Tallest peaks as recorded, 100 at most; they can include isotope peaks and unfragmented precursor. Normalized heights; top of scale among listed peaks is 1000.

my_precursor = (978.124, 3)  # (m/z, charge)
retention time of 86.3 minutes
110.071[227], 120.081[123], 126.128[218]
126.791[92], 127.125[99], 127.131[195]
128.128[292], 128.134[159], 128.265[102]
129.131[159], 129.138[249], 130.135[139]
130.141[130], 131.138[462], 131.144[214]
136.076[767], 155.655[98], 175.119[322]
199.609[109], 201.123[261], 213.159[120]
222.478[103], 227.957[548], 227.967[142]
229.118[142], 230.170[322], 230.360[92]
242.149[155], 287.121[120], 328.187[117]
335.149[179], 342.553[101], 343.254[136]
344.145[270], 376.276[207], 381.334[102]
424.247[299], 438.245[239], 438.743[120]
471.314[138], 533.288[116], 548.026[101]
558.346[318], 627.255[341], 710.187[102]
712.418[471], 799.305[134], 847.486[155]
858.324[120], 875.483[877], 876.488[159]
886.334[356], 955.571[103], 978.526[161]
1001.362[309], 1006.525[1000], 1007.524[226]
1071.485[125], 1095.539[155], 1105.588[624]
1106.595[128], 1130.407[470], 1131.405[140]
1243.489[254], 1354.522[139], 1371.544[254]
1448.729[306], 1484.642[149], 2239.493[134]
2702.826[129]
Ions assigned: 175.119 -> y1, 335.149 -> y2, 627.255 -> y4, 799.305 -> y6, 886.334 -> y7, 1001.362 -> y8, 1130.407 -> y9, 1243.489 -> y10, 1371.544 -> y11, 1484.642 -> y12, 343.254 -> b1, 471.314 -> b2, 558.346 -> b3, 712.418 -> b5, 875.483 -> b6, 1006.525 -> b7, 1105.588 -> b8, 1448.729 -> b11, 1354.522 -> y11-17, 847.486 -> a6, 978.526 -> a7, 201.123 -> int(ID-28), 213.159 -> int(VI), 229.118 -> int(ID), 242.149 -> int(IQ), 328.187 -> int(VID), 344.145 -> int(IDD), 136.076 -> immonium Y, 230.170 -> tag ion, 126.128 -> reporter ion, 127.125 -> reporter ion, 127.131 -> reporter ion, 128.128 -> reporter ion, 128.134 -> reporter ion, 129.131 -> reporter ion, 129.138 -> reporter ion, 130.135 -> reporter ion, 130.141 -> reporter ion, 131.138 -> reporter ion, 131.144 -> reporter ion, 876.488 -> b6 isotope, 1007.524 -> b7 isotope, 1106.595 -> b8 isotope, 1131.405 -> y9 isotope
Sequence: [TMT6plex]-IQSPGYMVIDDIQLEDSGDYEC[Carbamidomethyl]R, very strong
Theoretical neutral mass: 2931.3469 Da | Explained intensity: 76% | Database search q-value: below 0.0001 | Protein: Terribly reduced optic lobes, isoform BD (trol, A0ACD4DAU3) | Residues: 3124-3146 | Residues the ladder does not order: P4-G5, I9-D11, G18-D19, Y20-E21

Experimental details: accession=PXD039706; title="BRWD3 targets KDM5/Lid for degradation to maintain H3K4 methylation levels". Source species: Drosophila melanogaster. Conditions of this sample: material: embryos; time: 18-24 h after egg laying; extract: anti-HA immunoprecipitation; mixed conditions: BRWD3-HA IP and Oregon-R control IP, 3 replicates each. Digested with trypsin. The measurements used Orbitrap Fusion as the mass spectrometer and HCD for fragmentation.